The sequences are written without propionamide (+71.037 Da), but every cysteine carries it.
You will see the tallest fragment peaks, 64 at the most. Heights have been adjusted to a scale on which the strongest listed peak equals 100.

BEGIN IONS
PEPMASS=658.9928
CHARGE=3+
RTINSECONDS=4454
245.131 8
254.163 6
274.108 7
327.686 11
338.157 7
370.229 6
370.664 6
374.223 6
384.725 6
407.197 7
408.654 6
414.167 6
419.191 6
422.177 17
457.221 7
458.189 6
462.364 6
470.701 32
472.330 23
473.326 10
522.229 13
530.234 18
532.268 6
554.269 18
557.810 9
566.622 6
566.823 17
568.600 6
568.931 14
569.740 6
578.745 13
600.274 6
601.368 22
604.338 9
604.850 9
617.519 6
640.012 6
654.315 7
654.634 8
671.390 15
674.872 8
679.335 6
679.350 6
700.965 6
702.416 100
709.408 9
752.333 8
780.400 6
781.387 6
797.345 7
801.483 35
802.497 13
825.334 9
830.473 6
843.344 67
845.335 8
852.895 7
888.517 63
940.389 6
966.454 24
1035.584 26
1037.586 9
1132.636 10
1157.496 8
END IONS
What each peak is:
  472.330 y4
  601.368 y5
  702.416 y6
  801.483 y7
  888.517 y8
  1035.584 y9
  1132.636 y10
  566.823 y10 2+
  554.269 b5
  843.344 b7
  422.177 b7 2+
  940.389 b8
  470.701 b8 2+
  752.333 b13 2+
  825.334 b7-H2O
  578.745 b10-H2O 2+
  254.163 a2
  245.131 int PF
First choice: [Formyl]-RPSANCDPFSVTEALIR
Match confidence: 0.65
Other candidates: RPS[Formyl]ANCDPFSVTEALIR (prob. 0.25)
Too few site-determining ions to place the modification firmly.
Protein: Glutamine synthetase (GLUL, P15104)
Protein positions: 341-357
Organism: Homo sapiens
Neutral mass: 1973.957 Da

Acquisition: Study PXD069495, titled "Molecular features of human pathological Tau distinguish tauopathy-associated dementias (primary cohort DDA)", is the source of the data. Sample organism: Homo sapiens. Sample conditions: material: cerebral cortex; clinical group: Alzheimer disease; extract: sarkosyl-insoluble fraction. Protein cleavage by trypsin. Mass spectrometer used: timsTOF Pro.